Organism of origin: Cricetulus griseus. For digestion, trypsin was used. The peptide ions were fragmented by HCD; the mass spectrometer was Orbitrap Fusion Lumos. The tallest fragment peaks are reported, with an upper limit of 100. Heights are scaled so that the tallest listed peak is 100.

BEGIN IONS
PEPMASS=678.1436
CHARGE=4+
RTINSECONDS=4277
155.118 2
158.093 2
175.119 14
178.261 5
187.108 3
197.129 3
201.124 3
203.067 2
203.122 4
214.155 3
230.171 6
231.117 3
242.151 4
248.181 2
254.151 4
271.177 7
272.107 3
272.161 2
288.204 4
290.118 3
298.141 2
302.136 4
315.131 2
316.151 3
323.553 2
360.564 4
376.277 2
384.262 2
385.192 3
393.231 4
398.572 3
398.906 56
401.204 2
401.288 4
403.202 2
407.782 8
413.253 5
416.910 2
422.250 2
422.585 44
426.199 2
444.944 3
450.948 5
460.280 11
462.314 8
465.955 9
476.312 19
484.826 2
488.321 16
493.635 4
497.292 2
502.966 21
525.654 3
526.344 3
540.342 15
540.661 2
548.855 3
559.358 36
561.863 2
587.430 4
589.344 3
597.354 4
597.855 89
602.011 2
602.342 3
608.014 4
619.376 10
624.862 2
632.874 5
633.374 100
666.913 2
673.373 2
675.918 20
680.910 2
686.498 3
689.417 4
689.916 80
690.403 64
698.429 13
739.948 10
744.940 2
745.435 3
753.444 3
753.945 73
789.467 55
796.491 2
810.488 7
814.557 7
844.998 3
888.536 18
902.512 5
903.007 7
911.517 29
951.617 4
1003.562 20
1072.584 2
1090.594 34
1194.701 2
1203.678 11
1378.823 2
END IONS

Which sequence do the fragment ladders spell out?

Since the precursor at m/z 678.1436 has charge 4+, its neutral mass is 2708.545 Da.

From a start of water plus a proton (19.018), the y ions read from the C-terminal end:
y1 175.119: +156.101 = R
y2 288.204: +113.085 = L/I
y3 401.288: +113.084 = L/I
y4 488.321: +87.033 = S
y5 559.358: +71.037 = A
y6 690.403: +131.045 = M
y7 789.467: +99.064 = V
y8 888.536: +99.069 = V
y9 1003.562: +115.026 = D
y10 1090.594: +87.032 = S
y11 1203.678: +113.084 = L/I
What remains between the final y ion and the whole peptide (MH+)? 1505.87 = unidentified residues

For the b series, read from the N-terminus and start from a proton (1.007):
b1 587.430: +586.423 = K(+229.16) with the terminal +229.16
b2 686.498: +99.068 = V
b3 814.557: +128.059 = Q
b4 951.617: +137.060 = H
b6 1194.701: +243.084 = a gap (could be D + Q, or E + N, or G + W, in either order)
b8 1378.823: +184.122 = a gap (could be A + L/I, in either order)

The complement of y 1203.678 lies 128.06 from b 1378.823: Q

Combined: (tmt)-K(tmt)VQH<243.084><184.122>QLSDVVMASLLR. These steps give only the mass of each gap. I and L are not distinguished.

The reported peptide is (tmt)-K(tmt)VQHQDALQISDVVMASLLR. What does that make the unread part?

The gap of 243.084 is QD, calculated 243.086.
The gap of 184.122 is AL, calculated 184.121.
The whole peptide comes to 2708.541 Da, against 2708.545 measured.

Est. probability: 99%
Ions assigned:
y1	175.119
y2	288.204
y3	401.288
y4	488.321
y5	559.358
y6	690.403
y7	789.467
y8	888.536
y9	1003.562
y10	1090.594
y11	1203.678
y11++	602.342
b1	587.430
b2	686.498
b3	814.557
b3++	407.782
b4	951.617
b4++	476.312
b5++	540.342
b5+++	360.564
b6	1194.701
b6++	597.855
b6+++	398.906
b7++	633.374
b7+++	422.585
b8	1378.823
b8++	689.916
b8+++	460.280
b9++	753.945
b9+++	502.966
b10++	810.488
b10+++	540.661
b12++	911.517
b12+++	608.014
y1-NH3	158.093
y2-NH3	271.177
y3-NH3	384.262
y6-NH3	673.373
y10-H2O	1072.584
b6-NH3++	589.344
b7-NH3++	624.862
b8-H2O++	680.910
b9-H2O++	744.940
b9-NH3++	745.435
b11-H2O++	844.998
b12-H2O++	902.512
b12-NH3++	903.007
int IS	201.124
int SD	203.067
int VM-CO	203.122
int LQ-CO	214.155
int VM	231.117
int LQ	242.151
int ASL-H2O	254.151
int MAS-H2O	272.107
int ASL	272.161
int MAS	290.118
int ISD-H2O	298.141
int SDV	302.136
int QDA	315.131
int ISD	316.151
int SDVV	401.204
int MASL	403.202
tag ion	230.171